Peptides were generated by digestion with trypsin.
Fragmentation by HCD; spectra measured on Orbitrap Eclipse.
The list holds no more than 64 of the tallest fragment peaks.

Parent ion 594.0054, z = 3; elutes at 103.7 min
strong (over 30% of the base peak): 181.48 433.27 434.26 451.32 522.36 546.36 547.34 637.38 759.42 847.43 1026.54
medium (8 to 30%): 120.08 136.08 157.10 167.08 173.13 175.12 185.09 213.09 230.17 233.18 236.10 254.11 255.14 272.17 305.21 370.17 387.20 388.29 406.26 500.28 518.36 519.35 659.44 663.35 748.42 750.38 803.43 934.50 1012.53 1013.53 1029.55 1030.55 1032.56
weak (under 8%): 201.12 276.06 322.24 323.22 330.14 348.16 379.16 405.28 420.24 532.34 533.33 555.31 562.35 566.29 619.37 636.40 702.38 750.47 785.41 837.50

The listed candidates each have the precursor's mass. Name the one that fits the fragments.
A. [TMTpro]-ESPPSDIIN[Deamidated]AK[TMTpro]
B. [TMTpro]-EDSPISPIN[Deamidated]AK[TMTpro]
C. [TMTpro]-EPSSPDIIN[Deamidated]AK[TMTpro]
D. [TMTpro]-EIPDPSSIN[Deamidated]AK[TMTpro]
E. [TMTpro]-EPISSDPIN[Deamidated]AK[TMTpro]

D
Matches among the b and y ions: 6 for A, 6 for B, 6 for C, 8 for D and 6 for E.

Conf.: very high, 98%
Annotation:
b4	759.42
b2	547.34
b1	434.26
y1	451.32
y3	637.38
y2	522.36
tag ion	305.21
a2	519.35
b7-H2O isotope	1013.53
a1	406.26
b7-H2O	1012.53
y4	750.47
y5	837.50
y3-H2O	619.37